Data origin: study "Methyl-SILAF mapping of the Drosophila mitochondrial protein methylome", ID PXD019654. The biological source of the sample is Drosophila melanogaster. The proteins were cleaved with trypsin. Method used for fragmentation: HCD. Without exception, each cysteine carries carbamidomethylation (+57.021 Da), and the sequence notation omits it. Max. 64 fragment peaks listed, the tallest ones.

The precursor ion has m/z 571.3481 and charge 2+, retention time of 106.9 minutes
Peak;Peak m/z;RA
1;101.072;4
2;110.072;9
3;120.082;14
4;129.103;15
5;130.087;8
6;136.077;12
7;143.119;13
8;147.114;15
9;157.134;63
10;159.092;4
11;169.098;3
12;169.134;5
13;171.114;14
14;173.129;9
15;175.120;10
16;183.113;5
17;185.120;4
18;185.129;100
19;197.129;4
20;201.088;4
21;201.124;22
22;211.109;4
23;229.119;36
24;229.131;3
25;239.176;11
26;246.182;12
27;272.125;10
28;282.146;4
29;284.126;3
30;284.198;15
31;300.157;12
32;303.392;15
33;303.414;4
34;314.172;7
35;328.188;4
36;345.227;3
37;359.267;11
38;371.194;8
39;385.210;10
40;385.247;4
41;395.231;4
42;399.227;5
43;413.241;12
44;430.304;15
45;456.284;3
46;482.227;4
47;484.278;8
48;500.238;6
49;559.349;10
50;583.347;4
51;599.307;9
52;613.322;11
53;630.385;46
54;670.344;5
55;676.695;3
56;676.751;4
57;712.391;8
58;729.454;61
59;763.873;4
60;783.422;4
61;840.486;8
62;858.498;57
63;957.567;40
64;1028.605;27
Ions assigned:
129.10  y1-H2O
130.09  y1-NH3
143.12  int(AV-CO)
147.11  y1
157.13  a2
171.11  int(AV)
185.13  b2
201.09  int(AE)
201.12  int(VE-CO)
211.11  int(VE-H2O)
229.12  int(VE)
246.18  y2
272.13  int(AEA)
282.15  int(AVE-H2O)
284.20  b3
300.16  int(AVE)
314.17  int(EAL)
328.19  int(VEV)
359.27  y3
371.19  int(VAEA)
385.21  int(AEAL)
385.25  a4
395.23  b4-H2O
399.23  int(AVEV)
413.24  b4
430.30  y4
559.35  y5
583.35  b6
630.39  y6
712.39  b7
729.45  y7
783.42  b8
840.49  y8-H2O
858.50  y8
957.57  y9
1028.61  y10
Shortlist:
#1 IAVEVAEALVK [0.99]
Mods: none
Chemical formula: C52H92N12O16
Bond coverage: 10 of 10
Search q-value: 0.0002
Taxon: Drosophila melanogaster
Precursor neutral mass: 1140.682 Da
Order not fixed by the main ion series: none